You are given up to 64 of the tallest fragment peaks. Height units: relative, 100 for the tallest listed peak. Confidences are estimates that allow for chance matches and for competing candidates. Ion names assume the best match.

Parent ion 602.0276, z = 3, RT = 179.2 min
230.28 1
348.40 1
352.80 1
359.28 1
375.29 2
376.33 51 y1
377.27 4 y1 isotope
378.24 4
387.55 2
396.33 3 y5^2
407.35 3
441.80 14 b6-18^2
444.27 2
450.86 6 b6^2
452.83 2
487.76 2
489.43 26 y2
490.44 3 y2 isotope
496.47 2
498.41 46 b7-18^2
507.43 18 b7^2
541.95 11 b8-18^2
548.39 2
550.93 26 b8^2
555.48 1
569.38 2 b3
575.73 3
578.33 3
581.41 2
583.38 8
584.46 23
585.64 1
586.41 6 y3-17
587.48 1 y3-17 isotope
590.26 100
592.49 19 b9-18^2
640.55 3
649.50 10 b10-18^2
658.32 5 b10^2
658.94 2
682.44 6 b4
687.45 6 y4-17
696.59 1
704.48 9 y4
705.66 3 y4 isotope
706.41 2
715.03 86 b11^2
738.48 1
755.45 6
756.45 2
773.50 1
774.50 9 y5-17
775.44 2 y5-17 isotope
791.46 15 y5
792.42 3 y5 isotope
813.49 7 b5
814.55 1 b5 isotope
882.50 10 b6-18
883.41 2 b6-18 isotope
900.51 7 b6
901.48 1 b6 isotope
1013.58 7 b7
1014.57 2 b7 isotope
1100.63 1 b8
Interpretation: (tmt)-EPLLMSISTNLK(tmt) (0.99)
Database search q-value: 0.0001
Protein: CCR4-NOT transcription complex subunit 1 (CNOT1, A5YKK6)
Position in protein: 1459-1470

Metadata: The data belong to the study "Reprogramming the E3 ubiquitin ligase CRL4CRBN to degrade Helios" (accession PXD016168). The sample is from Homo sapiens. Sample conditions: run type: fraction series; strain: Jurkat; material: cells; health: T-cell acute lymphoblastic leukemia cell line; time: 4 hours; tmt channels: vehicle (DMSO) x3, ALV1 1 µM, ALV2 1 µM; fraction: 3. Digestion: trypsin. Instrument: Orbitrap Fusion Lumos (fragmentation by CID). Fragment m/z values are accurate only to about 0.5.